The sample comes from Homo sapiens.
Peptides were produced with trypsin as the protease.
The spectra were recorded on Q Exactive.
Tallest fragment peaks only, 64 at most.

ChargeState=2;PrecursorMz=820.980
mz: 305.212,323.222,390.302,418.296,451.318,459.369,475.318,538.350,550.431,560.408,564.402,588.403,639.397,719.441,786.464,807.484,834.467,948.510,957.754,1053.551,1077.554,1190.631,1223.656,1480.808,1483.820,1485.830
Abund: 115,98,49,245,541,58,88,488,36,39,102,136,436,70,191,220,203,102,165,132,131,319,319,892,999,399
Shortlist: {"(tmtpro)-LGLMDNEIK(tmtpro)": "very high"}
Mods: a TMTpro tag on the N-terminus and a TMTpro tag on K9 | Monoisotopic mass: 1639.9464 Da | Bonds covered: 8 of 8 | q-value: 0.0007 | Stretches of unproven order: none
Marked peaks:
* 305.212 = tag ion
* 390.302 = a1
* 418.296 = b1
* 451.318 = y1
* 475.318 = b2
* 560.408 = a3
* 564.402 = y2
* 588.403 = b3
* 719.441 = b4
* 807.484 = y4
* 834.467 = b5
* 948.510 = b6
* 1053.551 = y6
* 1077.554 = b7
* 1190.631 = b8
* 1223.656 = y8